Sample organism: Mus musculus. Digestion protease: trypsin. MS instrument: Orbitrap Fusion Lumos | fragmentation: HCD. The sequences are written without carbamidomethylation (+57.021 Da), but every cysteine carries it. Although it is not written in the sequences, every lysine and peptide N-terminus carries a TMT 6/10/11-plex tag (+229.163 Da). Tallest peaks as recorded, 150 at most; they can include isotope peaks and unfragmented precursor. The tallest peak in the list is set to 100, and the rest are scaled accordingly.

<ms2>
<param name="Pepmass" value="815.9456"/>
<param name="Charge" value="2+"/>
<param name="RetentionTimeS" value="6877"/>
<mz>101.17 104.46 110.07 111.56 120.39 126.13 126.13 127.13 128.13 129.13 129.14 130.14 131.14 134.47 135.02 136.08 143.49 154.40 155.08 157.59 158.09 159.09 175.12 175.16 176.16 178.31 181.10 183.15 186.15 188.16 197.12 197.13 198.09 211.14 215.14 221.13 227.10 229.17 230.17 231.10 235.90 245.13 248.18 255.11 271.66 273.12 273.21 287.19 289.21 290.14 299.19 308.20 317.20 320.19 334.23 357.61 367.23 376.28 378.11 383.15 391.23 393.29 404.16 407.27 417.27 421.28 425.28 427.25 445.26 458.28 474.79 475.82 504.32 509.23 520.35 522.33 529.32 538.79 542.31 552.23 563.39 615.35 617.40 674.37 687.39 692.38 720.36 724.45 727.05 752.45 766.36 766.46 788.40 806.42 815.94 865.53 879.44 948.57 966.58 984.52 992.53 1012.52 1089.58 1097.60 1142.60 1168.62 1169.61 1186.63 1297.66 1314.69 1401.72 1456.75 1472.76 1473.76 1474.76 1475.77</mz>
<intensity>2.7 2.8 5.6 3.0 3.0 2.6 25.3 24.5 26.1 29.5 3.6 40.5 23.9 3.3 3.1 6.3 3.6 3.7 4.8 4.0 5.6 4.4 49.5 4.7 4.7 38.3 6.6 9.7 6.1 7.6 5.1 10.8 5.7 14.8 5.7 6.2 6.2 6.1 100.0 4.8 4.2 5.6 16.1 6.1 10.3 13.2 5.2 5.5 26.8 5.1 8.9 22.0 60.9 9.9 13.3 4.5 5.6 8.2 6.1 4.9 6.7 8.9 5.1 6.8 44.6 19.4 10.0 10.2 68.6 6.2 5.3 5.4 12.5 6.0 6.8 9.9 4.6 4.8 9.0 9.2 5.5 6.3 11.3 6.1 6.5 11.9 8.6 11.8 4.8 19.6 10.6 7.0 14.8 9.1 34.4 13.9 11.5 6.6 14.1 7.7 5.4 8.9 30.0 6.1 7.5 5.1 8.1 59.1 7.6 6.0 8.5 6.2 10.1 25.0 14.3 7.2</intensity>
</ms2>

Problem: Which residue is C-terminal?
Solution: Arginine, symbol R.

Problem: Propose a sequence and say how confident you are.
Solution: SQPPLLTLMMDR
Confidence: 99%

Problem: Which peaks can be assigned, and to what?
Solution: 175.12 (y1) | 290.14 (y2) | 552.23 (y4) | 766.36 (y6) | 879.44 (y7) | 992.53 (y8) | 1089.58 (y9) | 1186.63 (y10) | 1314.69 (y11) | 317.20 (b1) | 445.26 (b2) | 542.31 (b3) | 752.45 (b5) | 865.53 (b6) | 966.58 (b7) | 158.09 (y1-NH3) | 273.12 (y2-NH3) | 404.16 (y3-NH3) | 1168.62 (y10-H2O) | 1169.61 (y10-NH3) | 1297.66 (y11-NH3) | 427.25 (b2-H2O) | 948.57 (b7-H2O) | 289.21 (a1) | 417.27 (a2) | 724.45 (a5) | 815.94 (prec²⁺) | 183.15 (internal PL-CO) | 197.13 (internal LT-H2O) | 211.14 (internal PL) | 215.14 (internal LT) | 245.13 (internal LM) | 308.20 (internal PPL) | 378.11 (internal MMD) | 421.28 (internal PPLL) | 425.28 (internal PLLT) | 522.33 (internal PPLLT) | 230.17 (whole tag) | 126.13 (tag reporter) | 126.13 (tag reporter) | 127.13 (tag reporter) | 128.13 (tag reporter) | 129.13 (tag reporter) | 129.14 (tag reporter) | 130.14 (tag reporter) | 131.14 (tag reporter)

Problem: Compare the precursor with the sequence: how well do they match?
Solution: We calculate m/z 815.9465, so the error is -1.2 ppm.